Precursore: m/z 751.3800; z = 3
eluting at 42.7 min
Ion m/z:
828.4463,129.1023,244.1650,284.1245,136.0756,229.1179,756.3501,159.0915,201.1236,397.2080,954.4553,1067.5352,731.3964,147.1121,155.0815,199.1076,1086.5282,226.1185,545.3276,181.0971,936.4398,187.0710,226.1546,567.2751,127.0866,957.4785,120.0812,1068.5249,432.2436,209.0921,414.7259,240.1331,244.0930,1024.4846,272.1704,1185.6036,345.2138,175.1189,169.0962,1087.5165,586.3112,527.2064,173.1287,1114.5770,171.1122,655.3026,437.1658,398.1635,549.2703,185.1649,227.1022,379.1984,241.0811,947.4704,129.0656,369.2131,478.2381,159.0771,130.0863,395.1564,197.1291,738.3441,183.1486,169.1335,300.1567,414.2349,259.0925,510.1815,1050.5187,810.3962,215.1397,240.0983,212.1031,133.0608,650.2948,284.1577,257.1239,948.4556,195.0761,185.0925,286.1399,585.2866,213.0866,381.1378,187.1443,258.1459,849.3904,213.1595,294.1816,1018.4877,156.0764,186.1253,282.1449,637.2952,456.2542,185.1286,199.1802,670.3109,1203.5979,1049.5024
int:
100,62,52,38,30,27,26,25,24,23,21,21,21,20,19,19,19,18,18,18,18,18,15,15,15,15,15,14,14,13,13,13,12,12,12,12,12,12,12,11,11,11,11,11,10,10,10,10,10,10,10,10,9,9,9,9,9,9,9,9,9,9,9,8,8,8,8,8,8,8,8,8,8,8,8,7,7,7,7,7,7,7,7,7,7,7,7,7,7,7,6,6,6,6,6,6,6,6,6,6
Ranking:
* GPNEEKTPTIVEEPGELSTPK (toss-up)
* GPNEEKTPTIVEEPGEISTPK (toss-up)
I/L variants: identical fragment masses.
Measured neutral mass: 2251.118 Da
Assignments for the leading candidate:
| m/z | ion |
|---|---|
| 127.0866 | a2 |
| 129.1023 | y1-H2O |
| 130.0863 | y1-NH3 |
| 147.1121 | y1 |
| 155.0815 | b2 |
| 226.1546 | y2-H2O |
| 244.1650 | y2 |
| 282.1449 | TPT-H2O internal |
| 284.1245 | EPG internal |
| 286.1399 | STP internal |
| 300.1567 | TPT internal |
| 345.2138 | y3 |
| 381.1378 | b4-NH3 |
| 397.2080 | PGEL internal |
| 398.1635 | b4 |
| 414.2349 | y4-H2O |
| 414.7259 | y8++ |
| 432.2436 | y4 |
| 510.1815 | b5-NH3 |
| 527.2064 | b5 |
| 545.3276 | y5 |
| 585.2866 | PGELST internal |
| 637.2952 | b6-H2O |
| 655.3026 | b6 |
| 731.3964 | y7 |
| 738.3441 | b7-H2O |
| 756.3501 | b7 |
| 828.4463 | y8 |
| 936.4398 | b9-H2O |
| 954.4553 | b9 |
| 957.4785 | y9 |
| 1050.5187 | b10-NH3 |
| 1067.5352 | b10 |
| 1068.5249 | y10-H2O |
| 1086.5282 | y10 |
| 1185.6036 | y11 |

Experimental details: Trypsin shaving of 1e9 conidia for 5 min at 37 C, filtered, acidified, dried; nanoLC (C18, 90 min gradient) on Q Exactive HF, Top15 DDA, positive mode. Recorded for this sample: material: conidial surface peptides (trypsin shaving); medium: potato dextrose agar. The peptides come from proteins digested with trypsin. Analysis was carried out on Q Exactive HF.